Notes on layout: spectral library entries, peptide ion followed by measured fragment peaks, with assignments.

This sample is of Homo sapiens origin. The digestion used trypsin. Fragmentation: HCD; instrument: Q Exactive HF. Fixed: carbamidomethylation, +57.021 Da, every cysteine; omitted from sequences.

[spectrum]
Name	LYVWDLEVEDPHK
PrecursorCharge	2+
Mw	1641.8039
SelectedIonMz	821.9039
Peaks
120.08,100.0;
129.10,28.9 "y1-H2O";
132.08,12.3;
136.08,44.4 "imm. Y";
147.11,17.4 "y1";
159.09,43.0 "imm. W";
170.06,9.6;
173.13,13.0;
175.09,82.7;
175.12,40.7;
183.15,12.3;
187.09,25.7;
201.12,33.9;
211.14,10.3;
229.12,22.4;
235.12,22.1;
249.16,64.1 "a2";
277.16,87.5 "b2";
284.17,10.4 "y2";
306.16,47.9;
334.16,47.2;
363.22,11.3 "y3-H2O";
376.22,17.3 "b3";
381.22,78.0 "y3";
401.18,12.5 "VWD internal";
423.20,13.6;
463.20,17.0;
496.25,11.2 "y4";
567.84,9.7;
578.27,15.3;
625.29,13.7 "y5";
639.27,9.4;
644.38,26.2;
722.55,13.5;
724.36,21.5 "y6";
754.30,15.6;
765.47,12.7;
765.98,14.5;
813.42,11.5;
830.36,14.0;
846.44,18.8;
853.41,18.1 "y7";
871.71,9.5;
929.41,43.8;
930.40,29.0;
936.53,11.2;
937.53,15.4;
961.46,11.3;
966.48,34.6 "y8";
985.10,9.5;
986.55,15.1;
1018.48,50.5;
1071.98,14.1;
1081.52,43.3 "y9";
1082.51,26.6;
1083.58,11.2;
1084.60,16.8;
1095.51,14.5;
1140.50,10.7;
1155.53,11.6;
1267.60,52.1 "y10";
1305.71,10.6;
1366.65,17.9 "y11";
1367.67,10.7
Assignment confidence: 0.90

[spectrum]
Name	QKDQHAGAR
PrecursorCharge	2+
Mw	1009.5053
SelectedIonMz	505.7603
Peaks
70.07,4.8;
73.05,16.8;
84.08,14.4 "imm. K-NH3";
91.06,27.5;
101.07,3.6 "a1";
110.07,21.9 "imm. H";
112.09,4.5 "imm. R-NH3";
129.10,51.9;
147.11,6.4;
149.05,39.1;
150.05,8.8;
151.04,11.3;
167.06,40.8;
168.06,10.2;
169.05,13.5;
175.12,22.8 "y1";
205.46,4.9;
221.08,6.7;
226.12,7.5;
231.12,4.3;
239.09,9.2;
239.15,14.0 "b2-H2O";
240.13,7.8 "b2-NH3";
241.09,5.6;
244.13,5.3;
266.16,4.5;
281.05,15.7;
283.05,20.6;
299.06,56.4;
301.06,78.0;
302.06,12.0;
303.18,14.8 "y3";
344.98,9.9;
346.98,24.4;
355.16,3.9 "b3-NH3";
359.03,6.8;
361.03,16.5;
374.22,18.5 "y4";
374.68,4.6;
391.19,7.0;
400.98,11.6;
415.03,10.6;
417.03,44.7;
419.00,35.2;
441.21,9.2;
441.73,5.7 "y8++";
448.18,3.9;
461.24,6.7;
467.23,7.2;
467.57,4.1;
487.26,6.0;
488.25,13.9;
488.74,9.2;
489.24,4.4;
496.76,77.0 "parent-H2O++";
497.25,100.0 "parent-NH3++";
499.91,6.8;
511.27,16.0 "y5";
567.77,8.2;
620.28,5.3 "b5-NH3";
622.30,6.1 "y6-NH3";
636.30,19.5;
639.34,13.6 "y6";
754.36,31.2 "y7"
Assignment confidence: 0.99

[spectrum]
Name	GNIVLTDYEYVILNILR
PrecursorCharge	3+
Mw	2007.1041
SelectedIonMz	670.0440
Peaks
143.12,7.3;
147.11,10.2;
152.71,7.3;
155.05,13.1 "b2-NH3";
172.07,40.3 "b2";
173.13,7.2;
175.12,39.9 "y1";
185.17,18.7 "IV-CO internal";
187.14,8.3 "LT-CO internal";
199.18,14.0;
205.46,19.6;
205.48,10.8;
213.16,14.7 "IV internal";
215.14,9.9 "LT internal";
228.14,12.8 "NI internal";
244.17,15.5;
257.16,17.3 "a3";
271.18,8.0 "y2-NH3";
274.19,8.5;
285.16,45.9 "b3";
288.20,19.4 "y2";
293.11,12.1 "YE internal";
330.17,10.6 "LTD internal";
339.21,9.3;
365.66,9.0;
384.22,12.8 "b4";
389.67,8.3;
441.14,10.8;
485.31,22.6;
497.31,8.9 "b5";
499.16,21.3;
515.33,71.7 "y4";
628.42,84.0 "y5";
682.43,17.9;
718.36,8.7;
721.35,8.7;
741.50,100.0 "y6";
771.32,12.2;
840.56,53.8 "y7";
928.56,10.2;
1003.63,51.7 "y8";
1132.67,17.9 "y9";
1410.75,14.3 "y11";
1511.81,11.8 "y12"
Assignment confidence: 0.99

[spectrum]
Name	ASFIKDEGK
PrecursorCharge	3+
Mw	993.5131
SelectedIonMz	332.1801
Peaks
70.07,16.0;
72.08,12.6;
74.06,4.7 "y1++";
83.06,6.3;
84.04,7.8 "imm. E-H2O";
84.08,100.0 "imm. K-NH3";
85.07,2.5;
86.10,64.1 "imm. L/I";
101.11,3.7 "imm. K";
102.06,4.8 "imm. E";
104.05,3.6;
106.03,2.3;
110.07,5.8;
113.07,5.8;
120.08,37.9 "imm. F";
129.10,52.7 "y1-H2O";
130.09,13.0 "y1-NH3";
131.08,10.9 "a2";
136.08,19.2;
147.11,28.0 "y1";
157.13,2.9;
158.09,2.2;
159.08,7.2 "b2";
173.13,2.4;
175.12,12.8;
183.11,2.3;
186.12,2.6 "y2-H2O";
197.16,4.5;
199.18,2.5;
201.12,2.3;
204.13,9.4 "y2";
207.11,24.5;
218.15,3.3;
225.16,3.5;
226.12,2.3;
233.16,11.4;
235.11,7.4;
243.13,3.3;
249.16,9.0;
260.20,2.3;
276.17,3.2;
282.15,2.3;
294.18,20.6;
299.84,2.2;
315.17,5.8 "y3-H2O";
324.19,29.8;
345.19,3.2 "y6++";
354.21,5.9;
373.18,2.5;
387.20,2.8 "b7-H2O++";
388.23,16.9;
405.21,7.3;
418.73,4.4 "y7++";
423.22,5.9;
448.20,12.9 "y4";
462.25,5.0 "y8++";
486.26,2.5;
501.32,6.2;
532.27,2.3;
536.31,29.8;
549.30,2.5;
558.29,3.9 "y5-H2O";
576.30,21.1 "y5";
689.38,13.3 "y6"
Assignment confidence: 0.99